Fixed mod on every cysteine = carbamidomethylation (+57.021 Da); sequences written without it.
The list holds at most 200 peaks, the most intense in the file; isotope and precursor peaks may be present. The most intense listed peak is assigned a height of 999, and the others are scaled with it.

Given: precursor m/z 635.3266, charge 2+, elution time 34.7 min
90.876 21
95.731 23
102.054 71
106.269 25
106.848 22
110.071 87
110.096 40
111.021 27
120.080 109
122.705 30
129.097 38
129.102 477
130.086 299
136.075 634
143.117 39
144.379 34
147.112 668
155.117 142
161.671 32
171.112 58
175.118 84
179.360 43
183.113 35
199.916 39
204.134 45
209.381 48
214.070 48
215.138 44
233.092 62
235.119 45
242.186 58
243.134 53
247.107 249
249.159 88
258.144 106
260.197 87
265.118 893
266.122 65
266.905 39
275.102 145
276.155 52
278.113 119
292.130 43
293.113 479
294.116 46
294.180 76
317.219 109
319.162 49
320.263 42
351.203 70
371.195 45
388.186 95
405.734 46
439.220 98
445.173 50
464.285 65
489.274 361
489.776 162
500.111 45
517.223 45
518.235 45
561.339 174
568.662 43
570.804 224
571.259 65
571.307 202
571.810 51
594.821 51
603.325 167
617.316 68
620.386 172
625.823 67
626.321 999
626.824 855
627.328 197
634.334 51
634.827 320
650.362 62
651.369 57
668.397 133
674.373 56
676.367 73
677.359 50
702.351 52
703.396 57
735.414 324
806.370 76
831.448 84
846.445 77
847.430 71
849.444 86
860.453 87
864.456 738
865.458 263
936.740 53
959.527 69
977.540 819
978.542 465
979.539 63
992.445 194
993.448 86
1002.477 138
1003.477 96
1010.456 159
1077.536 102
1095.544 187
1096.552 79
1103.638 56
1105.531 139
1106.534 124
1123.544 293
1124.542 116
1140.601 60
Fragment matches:
mz,ion
147.112,y1
260.197,y2
317.219,y3
464.285,y4
620.386,y5
735.414,y6
864.456,y7
977.540,y8
489.274,y8^2
1140.601,y9
570.804,y9^2
293.113,b2
806.370,b6
1010.456,b8
1123.544,b9
129.102,y1-H2O
130.086,y1-NH3
242.186,y2-H2O
846.445,y7-H2O
847.430,y7-NH3
959.527,y8-H2O
275.102,b2-H2O
388.186,b3-H2O
517.223,b4-H2O
992.445,b8-H2O
1105.531,b9-H2O
102.054,a1
265.118,a2
1095.544,a9
626.321,precursor-H2O^2
143.117,int GI-CO
171.112,int GI
215.138,int LE-CO
243.134,int LE
120.080,imm. F
136.075,imm. Y
266.122,a2+i
294.116,b2+i
489.776,y8^2+i
571.307,y9^2+i
571.810,y9^2+2i
626.824,precursor-H2O^2+i
627.328,precursor-H2O^2+2i
865.458,y7+i
978.542,y8+i
979.539,y8+2i
993.448,b8-H2O+i
1096.552,a9+i
1106.534,b9-H2O+i
1124.542,b9+i
Best hit: EYLEDRFGIK
Estimated confidence: very high
Elemental formula: C58H88N14O18
Error: -1.1 ppm
Bond coverage: 9 of 9
Residues whose order the peaks leave open: none

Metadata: Source organism: Prevotella intermedia ATCC 25611 = DSM 20706. The sample: strain: ATCC 25611. The proteins underwent trypsin digestion. The experiment used Orbitrap Fusion Lumos as its mass spectrometer.